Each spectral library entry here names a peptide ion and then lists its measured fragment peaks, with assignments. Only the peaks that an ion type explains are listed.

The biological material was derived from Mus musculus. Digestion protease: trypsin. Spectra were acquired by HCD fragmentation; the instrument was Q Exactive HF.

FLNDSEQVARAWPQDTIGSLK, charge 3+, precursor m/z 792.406
120.08 100 immonium F
129.10 20 y1-H2O
130.09 13 y1-NH3
147.11 20 y1
159.09 14 immonium W
233.16 84 a2
261.16 24 b2
404.25 14 y4
479.76 11 y9²⁺
618.39 12 y6
733.41 9 y7
835.46 12 y15²⁺
899.98 10 y16²⁺
900.48 12 y16²⁺ iso1
943.49 32 y17²⁺
958.52 53 y9
1001.01 21 y18²⁺
1058.03 79 y19²⁺
1114.57 9 y20²⁺
How sure: near certain, 99%

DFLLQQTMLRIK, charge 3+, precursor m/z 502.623
101.07 13 immonium Q
120.08 30 immonium F
129.10 9 y1-H2O
130.09 6 y1-NH3
147.11 10 y1
199.18 19 internal-LL-CO
227.18 6 internal-LL
235.11 100 a2
242.15 12 internal-LQ
257.12 4 internal-QQ
263.10 34 b2
376.19 6 b3
416.30 6 y3
436.26 5 y7-H2O²⁺
436.75 7 y7-NH3²⁺
500.29 20 y8-H2O²⁺
500.79 32 y8-NH3²⁺
509.30 11 y8²⁺
529.38 9 y4
557.33 5 y9-NH3²⁺
565.84 22 y9²⁺
622.38 20 y10²⁺
660.42 12 y5
761.47 24 y6
872.51 7 y7-NH3
889.53 29 y7
1000.56 6 y8-NH3
1017.59 12 y8
How sure: near certain, 99%

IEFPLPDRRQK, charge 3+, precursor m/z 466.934
101.07 13 immonium Q
102.06 18 immonium E
120.08 71 immonium F
129.10 71 y1-H2O
130.09 67 y1-NH3
147.11 62 y1
215.14 48 a2
243.13 36 b2
294.19 13 y4²⁺
505.30 62 y8²⁺
578.83 100 y9²⁺
634.35 12 y10-H2O²⁺
634.85 13 y10-H2O²⁺ iso1
643.35 56 y10²⁺
How sure: near certain, 99%